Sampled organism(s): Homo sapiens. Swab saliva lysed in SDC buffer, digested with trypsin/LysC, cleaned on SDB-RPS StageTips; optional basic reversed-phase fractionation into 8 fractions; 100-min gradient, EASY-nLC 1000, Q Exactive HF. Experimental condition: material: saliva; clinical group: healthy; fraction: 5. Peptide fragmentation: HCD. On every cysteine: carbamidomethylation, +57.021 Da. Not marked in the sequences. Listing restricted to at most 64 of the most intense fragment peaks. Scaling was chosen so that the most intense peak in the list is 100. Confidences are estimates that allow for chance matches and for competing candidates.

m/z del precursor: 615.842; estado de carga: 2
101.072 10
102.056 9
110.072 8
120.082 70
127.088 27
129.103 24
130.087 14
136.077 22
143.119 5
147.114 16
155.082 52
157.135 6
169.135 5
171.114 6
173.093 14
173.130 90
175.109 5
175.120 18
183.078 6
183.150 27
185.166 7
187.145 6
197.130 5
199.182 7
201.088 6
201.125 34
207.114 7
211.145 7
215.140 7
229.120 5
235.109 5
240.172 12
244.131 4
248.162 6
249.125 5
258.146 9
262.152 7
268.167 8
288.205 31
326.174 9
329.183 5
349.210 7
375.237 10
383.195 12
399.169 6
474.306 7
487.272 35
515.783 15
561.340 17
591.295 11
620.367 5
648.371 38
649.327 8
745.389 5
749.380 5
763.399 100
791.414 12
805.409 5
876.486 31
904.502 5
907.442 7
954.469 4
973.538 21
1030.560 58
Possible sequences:
- SLGPIDSSVLSR: 99%
Modifications: none
Calculated mass: 1229.6616 Da
From protein: Monoglyceride lipase (MGLL, Q99685)
Protein's organism: Homo sapiens
Stretches of unproven order: S1-L2
Assigned peaks: 127.088 = GP-CO internal | 143.119 = LG-CO internal | 155.082 = GP internal | 171.114 = LG internal | 173.130 = a2 | 175.120 = y1 | 183.150 = PI-CO internal | 201.125 = b2 | 211.145 = PI internal | 229.120 = ID internal | 258.146 = b3 | 262.152 = y2 | 268.167 = LGP internal | 326.174 = PID internal | 375.237 = y3 | 383.195 = GPID internal | 474.306 = y4 | 487.272 = y9^2 | 515.783 = y10^2 | 561.340 = y5 | 648.371 = y6 | 745.389 = y7-H2O | 763.399 = y7 | 876.486 = y8 | 973.538 = y9 | 1030.560 = y10